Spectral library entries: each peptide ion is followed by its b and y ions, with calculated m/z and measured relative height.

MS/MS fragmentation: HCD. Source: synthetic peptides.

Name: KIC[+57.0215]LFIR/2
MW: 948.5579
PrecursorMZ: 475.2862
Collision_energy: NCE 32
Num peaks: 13
175.119 11 y1
242.186 4 b2
288.203 2 y2
354.697 1 y5++
402.217 1 b3
411.239 1 y6++
435.271 9 y3
515.301 1 b4
548.355 15 y4
662.369 2 b5
708.386 100 y5
775.453 1 b6
821.470 52 y6

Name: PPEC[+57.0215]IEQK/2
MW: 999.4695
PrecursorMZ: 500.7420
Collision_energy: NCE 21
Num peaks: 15
147.113 17 y1
195.113 3 b2
275.171 45 y2
324.155 6 b3
403.689 1 y6++
404.214 1 y3
452.216 100 y7++
484.186 2 b4
517.298 1 y4
597.270 13 b5
677.329 6 y5
726.313 78 b6
806.371 10 y6
854.371 24 b7
903.424 51 y7

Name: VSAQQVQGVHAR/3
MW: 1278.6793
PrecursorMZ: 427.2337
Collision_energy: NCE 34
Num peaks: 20
175.119 23 y1
187.108 20 b2
192.111 8 y3++
241.645 1 y4++
246.156 24 y2
270.156 4 y5++
334.185 4 y6++
383.215 41 y3
383.720 4 y7++
386.203 4 b4
447.749 1 y8++
482.283 10 y4
511.778 1 y9++
514.262 7 b5
539.305 84 y5
547.297 1 y10++
667.363 100 y6
766.432 62 y7
894.490 44 y8
1022.549 5 y9

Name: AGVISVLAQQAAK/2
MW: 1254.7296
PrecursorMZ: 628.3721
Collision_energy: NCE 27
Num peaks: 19
129.066 2 b2
147.113 23 y1
218.150 9 y2
228.134 62 b3
289.187 6 y3
341.218 21 b4
365.216 3 y7++
417.246 8 y4
428.250 12 b5
514.809 9 y10++
527.319 13 b6
545.304 21 y5
616.341 55 y6
640.403 4 b7
729.425 79 y7
828.494 37 y8
839.499 3 b9
915.526 100 y9
1028.610 24 y10

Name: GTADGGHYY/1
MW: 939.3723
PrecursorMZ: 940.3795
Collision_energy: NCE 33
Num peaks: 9
345.140 8 b4
345.145 8 y2
482.203 34 y3
539.225 9 y4
596.242 100 b7
596.246 100 y5
711.273 8 y6
759.306 36 b8
782.310 5 y7

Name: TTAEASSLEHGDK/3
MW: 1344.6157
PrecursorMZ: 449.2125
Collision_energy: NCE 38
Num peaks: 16
147.113 28 y1
203.103 42 b2
228.614 5 y4++
262.140 8 y2
319.161 48 y3
349.677 7 y6++
393.193 22 y7++
436.709 18 y8++
456.220 100 y4
472.228 10 y9++
585.263 46 y5
698.347 29 y6
785.379 45 y7
872.411 63 y8
943.448 52 y9
1072.491 7 y10